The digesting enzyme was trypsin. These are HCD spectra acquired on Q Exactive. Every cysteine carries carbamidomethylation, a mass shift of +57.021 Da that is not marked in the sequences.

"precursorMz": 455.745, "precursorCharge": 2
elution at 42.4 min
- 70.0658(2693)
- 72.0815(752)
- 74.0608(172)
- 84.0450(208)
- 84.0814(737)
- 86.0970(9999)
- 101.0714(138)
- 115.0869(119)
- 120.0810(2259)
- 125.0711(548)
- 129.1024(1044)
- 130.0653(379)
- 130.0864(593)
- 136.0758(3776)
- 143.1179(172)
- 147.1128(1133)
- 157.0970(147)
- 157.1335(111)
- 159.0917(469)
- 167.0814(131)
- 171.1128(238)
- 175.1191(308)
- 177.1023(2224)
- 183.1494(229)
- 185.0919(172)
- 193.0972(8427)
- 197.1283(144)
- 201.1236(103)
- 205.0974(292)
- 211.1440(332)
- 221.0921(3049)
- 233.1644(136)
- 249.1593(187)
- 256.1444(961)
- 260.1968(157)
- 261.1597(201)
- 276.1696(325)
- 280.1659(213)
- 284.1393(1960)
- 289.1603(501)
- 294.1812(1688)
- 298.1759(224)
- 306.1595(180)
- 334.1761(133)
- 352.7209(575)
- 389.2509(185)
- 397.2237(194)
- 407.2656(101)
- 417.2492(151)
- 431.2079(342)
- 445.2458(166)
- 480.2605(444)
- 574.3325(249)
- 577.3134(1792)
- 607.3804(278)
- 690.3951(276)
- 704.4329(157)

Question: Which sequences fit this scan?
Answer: GYLPWFK
ID confidence: high
Next best: none

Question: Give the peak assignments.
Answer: 70.0658 (Imm-P) | 84.0814 (Imm-K-NH3) | 86.0970 (Imm-L/I) | 120.0810 (Imm-F) | 129.1024 (y1-H2O) | 130.0864 (y1-NH3) | 136.0758 (Imm-Y) | 147.1128 (y1) | 159.0917 (Imm-W) | 183.1494 (int LP-CO) | 193.0972 (a2) | 211.1440 (int LP) | 221.0921 (b2) | 256.1444 (int PW-CO) | 276.1696 (y2-H2O) | 284.1393 (int PW) | 289.1603 (y4++) | 294.1812 (y2) | 334.1761 (b3) | 397.2237 (int LPW) | 431.2079 (int PWF) | 480.2605 (y3) | 577.3134 (y4) | 690.3951 (y5)